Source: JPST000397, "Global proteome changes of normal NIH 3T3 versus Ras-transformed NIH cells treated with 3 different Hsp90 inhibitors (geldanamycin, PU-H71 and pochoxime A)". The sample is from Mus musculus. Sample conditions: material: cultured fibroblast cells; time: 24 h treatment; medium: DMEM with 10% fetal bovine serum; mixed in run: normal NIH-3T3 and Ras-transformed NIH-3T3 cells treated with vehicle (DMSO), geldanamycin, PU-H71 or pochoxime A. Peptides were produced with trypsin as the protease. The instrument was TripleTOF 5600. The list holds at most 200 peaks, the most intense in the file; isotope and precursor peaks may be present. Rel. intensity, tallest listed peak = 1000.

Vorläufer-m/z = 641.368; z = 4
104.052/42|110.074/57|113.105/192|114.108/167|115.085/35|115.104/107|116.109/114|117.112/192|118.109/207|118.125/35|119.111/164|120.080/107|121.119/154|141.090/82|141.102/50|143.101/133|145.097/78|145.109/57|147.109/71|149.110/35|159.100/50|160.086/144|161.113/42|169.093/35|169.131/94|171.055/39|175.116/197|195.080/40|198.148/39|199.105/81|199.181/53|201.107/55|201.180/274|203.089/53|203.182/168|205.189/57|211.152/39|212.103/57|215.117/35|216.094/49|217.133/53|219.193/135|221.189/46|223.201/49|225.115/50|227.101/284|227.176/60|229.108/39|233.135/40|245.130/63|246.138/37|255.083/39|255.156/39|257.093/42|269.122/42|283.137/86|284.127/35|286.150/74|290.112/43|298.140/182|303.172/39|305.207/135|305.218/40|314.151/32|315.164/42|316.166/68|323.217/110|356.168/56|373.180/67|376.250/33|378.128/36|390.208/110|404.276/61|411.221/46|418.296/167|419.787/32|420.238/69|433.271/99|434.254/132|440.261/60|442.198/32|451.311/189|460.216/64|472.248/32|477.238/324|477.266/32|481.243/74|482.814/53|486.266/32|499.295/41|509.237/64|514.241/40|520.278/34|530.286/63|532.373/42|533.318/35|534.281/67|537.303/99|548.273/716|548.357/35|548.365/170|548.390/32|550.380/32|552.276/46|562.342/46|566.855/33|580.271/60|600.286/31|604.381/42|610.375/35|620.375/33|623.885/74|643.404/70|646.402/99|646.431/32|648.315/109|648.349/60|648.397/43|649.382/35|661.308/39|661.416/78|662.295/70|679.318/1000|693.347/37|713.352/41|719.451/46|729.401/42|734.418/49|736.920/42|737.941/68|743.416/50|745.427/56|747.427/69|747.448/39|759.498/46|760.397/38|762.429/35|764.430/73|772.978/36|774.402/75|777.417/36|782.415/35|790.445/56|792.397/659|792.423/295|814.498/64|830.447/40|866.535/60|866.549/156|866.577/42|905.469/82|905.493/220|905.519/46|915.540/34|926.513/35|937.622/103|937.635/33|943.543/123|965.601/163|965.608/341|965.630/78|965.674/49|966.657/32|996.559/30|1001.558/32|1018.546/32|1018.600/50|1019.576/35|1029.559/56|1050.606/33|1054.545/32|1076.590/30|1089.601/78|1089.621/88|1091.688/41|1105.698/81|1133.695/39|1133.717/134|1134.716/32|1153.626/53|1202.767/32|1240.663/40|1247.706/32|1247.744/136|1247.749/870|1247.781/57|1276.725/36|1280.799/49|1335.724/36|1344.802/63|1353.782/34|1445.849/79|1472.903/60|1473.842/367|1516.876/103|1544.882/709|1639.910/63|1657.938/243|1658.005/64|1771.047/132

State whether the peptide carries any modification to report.
Yes. Mods: an iTRAQ 8-plex tag on the N-terminus and an iTRAQ 8-plex tag on K2.

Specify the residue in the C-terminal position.
Arginine, symbol R.

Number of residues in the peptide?
It has 18 residues.

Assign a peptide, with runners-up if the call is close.
[iTRAQ8plex]-EK[iTRAQ8plex]VPANPEALLLMASSQR
Confidence: firm

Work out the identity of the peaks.
679.318 y6, 1247.749 b6, 548.273 y5, 1544.882 b9, 792.397 y7, 1473.842 b8, 477.238 y4, 227.101 internal PE, 905.493 y8, 118.109 reporter ion, 175.116 y1, 113.105 reporter ion, 117.112 reporter ion, 298.140 internal PEA, 114.108 reporter ion, 119.111 reporter ion, 866.549 b2, 121.119 reporter ion, 1133.717 b5, 1771.047 b11, 434.254 b1, 116.109 reporter ion, 390.208 y3, 115.104 reporter ion, 937.622 a3, 1516.876 a9, 283.137 internal PAN, 199.105 internal PE-CO, 1445.849 a8, 965.630 b3, 1089.601 y10, 286.150 y2-NH3, 764.430 b9-NH3++, 662.295 y6-NH3, 316.166 internal LMA, 373.180 y3-NH3, 460.216 y4-NH3, 245.130 internal LM, 1344.802 b7, 580.271 internal PANPEA, 212.103 internal NP, 411.221 internal PEAL, 104.052 imm. M, 532.373 internal K[iTRAQ8plex]V, 303.172 y2, 661.308 y6-H2O, 1134.716 b5 M+1

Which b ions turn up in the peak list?
b1, b2, b3, b5, b6, b7, b8, b9 and b11.

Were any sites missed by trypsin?
The enzyme failed to cut after K2, giving a count of 1.

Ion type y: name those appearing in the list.
y1, y2, y3, y4, y5, y6, y7, y8 and y10.